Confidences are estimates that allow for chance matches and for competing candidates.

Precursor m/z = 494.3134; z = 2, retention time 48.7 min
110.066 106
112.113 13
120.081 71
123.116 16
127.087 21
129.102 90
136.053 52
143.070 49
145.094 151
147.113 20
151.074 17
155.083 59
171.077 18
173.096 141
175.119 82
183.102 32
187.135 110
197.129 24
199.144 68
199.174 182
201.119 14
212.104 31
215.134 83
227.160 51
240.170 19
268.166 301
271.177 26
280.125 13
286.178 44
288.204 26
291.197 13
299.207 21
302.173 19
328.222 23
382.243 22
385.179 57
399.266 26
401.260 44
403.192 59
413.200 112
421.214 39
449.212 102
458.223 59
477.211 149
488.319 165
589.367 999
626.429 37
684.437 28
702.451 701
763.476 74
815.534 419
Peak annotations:
mz,ion
175.119,y1
288.204,y2
488.319,y4
589.367,y5
702.451,y6
815.534,y7
173.096,b2
286.178,b3
399.266,b4
271.177,y2-NH3
684.437,y6-H2O
155.083,b2-H2O
268.166,b3-H2O
145.094,a2
302.173,internal ITS
328.222,internal TLI
Ranked matches: {"ATLITSILR": "99%"}
Explained intensity: 63%

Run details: Digested with trypsin.